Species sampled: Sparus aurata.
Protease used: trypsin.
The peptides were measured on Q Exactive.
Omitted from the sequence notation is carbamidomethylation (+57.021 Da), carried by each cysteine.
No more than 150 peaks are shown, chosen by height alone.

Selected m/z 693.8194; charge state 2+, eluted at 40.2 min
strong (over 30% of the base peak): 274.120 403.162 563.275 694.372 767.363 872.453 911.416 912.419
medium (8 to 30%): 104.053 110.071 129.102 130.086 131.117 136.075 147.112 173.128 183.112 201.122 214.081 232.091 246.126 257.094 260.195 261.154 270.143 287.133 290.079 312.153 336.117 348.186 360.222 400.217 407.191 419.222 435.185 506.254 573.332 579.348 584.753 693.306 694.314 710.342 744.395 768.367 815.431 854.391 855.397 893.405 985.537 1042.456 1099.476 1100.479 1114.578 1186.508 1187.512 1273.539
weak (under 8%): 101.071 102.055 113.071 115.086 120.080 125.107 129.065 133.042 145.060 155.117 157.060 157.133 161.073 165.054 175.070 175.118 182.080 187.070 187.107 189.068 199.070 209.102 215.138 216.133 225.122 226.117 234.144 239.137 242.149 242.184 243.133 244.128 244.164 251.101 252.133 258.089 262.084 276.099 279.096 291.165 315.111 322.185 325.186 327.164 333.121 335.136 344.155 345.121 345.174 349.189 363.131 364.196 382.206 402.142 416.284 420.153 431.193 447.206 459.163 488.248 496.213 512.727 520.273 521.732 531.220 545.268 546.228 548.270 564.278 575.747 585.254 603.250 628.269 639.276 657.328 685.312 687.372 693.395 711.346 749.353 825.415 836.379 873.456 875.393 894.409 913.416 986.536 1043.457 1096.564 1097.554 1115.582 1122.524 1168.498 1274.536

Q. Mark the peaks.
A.
147.112  y1
234.144  y2
291.165  y3
348.186  y4
419.222  y5
506.254  y6
563.275  y7
710.342  y8
767.363  y9
854.391  y10
911.416  y11
1042.456  y12
521.732  y12++
1099.476  y13
1186.508  y14
1273.539  y15
201.122  b2
345.174  b4
129.102  y1-H2O
130.086  y1-NH3
216.133  y2-H2O
488.248  y6-H2O
545.268  y7-H2O
749.353  y9-H2O
836.379  y10-H2O
893.405  y11-H2O
447.206  y11-H2O++
512.727  y12-H2O++
1168.498  y14-H2O
584.753  y14-H2O++
628.269  y15-H2O++
183.112  b2-H2O
270.143  b3-H2O
327.164  b4-H2O
173.128  a2
101.071  internal-AG-CO
129.065  internal-AG
145.060  internal-SG
157.060  internal-SS-H2O
161.073  internal-GM-CO
175.070  internal-SS
189.068  internal-GM
214.081  internal-SSG-H2O
232.091  internal-SSG
258.089  internal-SGM-H2O
276.099  internal-SGM
333.121  internal-SGMG
363.131  internal-SSGM
104.053  immonium M
120.080  immonium F
349.189  y4 M+1
564.278  y7 M+1
585.254  y14-H2O++ M+1
711.346  y8 M+1
768.367  y9 M+1
855.397  y10 M+1
894.409  y11-H2O M+1
912.419  y11 M+1
913.416  y11 M+2
1043.457  y12 M+1
1100.479  y13 M+1
1187.512  y14 M+1
1274.536  y15 M+1

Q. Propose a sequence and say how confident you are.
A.
1) LSSGMGSGFGSAGGSK - confident
Probably co-isolated: ICELGAGNGGVVNK [z=2] - y2 261.154, b2 274.120, y3 360.222, b3 403.162, y6 573.332, y7 687.372, y8 744.395, y9 815.431, y10 872.453, y11 985.537, y12 1114.578